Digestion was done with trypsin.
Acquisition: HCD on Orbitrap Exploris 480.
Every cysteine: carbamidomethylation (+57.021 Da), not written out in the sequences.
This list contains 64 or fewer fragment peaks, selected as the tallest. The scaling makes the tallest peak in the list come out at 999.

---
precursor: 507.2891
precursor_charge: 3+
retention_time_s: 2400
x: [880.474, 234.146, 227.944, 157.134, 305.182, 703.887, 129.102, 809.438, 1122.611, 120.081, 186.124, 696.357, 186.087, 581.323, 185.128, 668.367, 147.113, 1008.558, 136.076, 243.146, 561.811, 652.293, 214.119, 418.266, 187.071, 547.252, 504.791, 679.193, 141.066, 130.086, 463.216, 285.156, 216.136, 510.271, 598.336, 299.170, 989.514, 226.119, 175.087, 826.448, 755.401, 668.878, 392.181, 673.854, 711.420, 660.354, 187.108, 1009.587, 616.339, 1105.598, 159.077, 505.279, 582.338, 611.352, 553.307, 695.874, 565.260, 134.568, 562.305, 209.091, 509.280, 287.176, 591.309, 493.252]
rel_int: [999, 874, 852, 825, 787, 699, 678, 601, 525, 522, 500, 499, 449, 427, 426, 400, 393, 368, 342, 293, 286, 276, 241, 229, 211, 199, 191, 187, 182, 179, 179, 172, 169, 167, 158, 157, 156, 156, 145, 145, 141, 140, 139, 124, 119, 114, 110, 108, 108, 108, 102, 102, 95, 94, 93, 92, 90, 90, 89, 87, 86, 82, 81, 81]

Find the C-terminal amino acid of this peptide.
K, that is, lysine.

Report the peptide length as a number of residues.
It contains 14 residues.

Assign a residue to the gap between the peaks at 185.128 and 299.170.
The gap is 114.042, which matches asparagine (N), residue mass 114.043.

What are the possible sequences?
1) IANVNKALDYIASK - 0.99

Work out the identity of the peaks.
y1-18 129.102, y1-17 130.086, immonium Y 136.076, internal-AS-18 141.066, y1 147.113, a2 157.134, internal-AS 159.077, b2 185.128, internal-AN 186.087, internal-NV-28 186.124, internal-NV 214.119, y2-18 216.136, y2 234.146, internal-NK 243.146, internal-ANV 285.156, y3-18 287.176, b3 299.170, y3 305.182, internal-LDY 392.181, y4 418.266, internal-ALDY 463.216, y9^2 504.791, y10-17^2 553.307, y10^2 561.811, y5 581.323, y11^2 611.352, y12^2 668.367, y6 696.357, y13^2 703.887, b7 711.420, y7 809.438, y8 880.474, y9 1008.558, y10-17 1105.598, y10 1122.611

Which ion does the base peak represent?
What appears at m/z 880.474 is y8, namely the last 8 residues (ALDYIASK), charge 1+.

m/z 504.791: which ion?
m/z 504.791 corresponds to y9^2, i.e. the last 9 residues (KALDYIASK), charge 2+.

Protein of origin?
Alpha-actinin-2 (Actn2, Q9JI91, Mus musculus), residues 97 to 110; the same sequence is also encoded elsewhere (other genes: 1).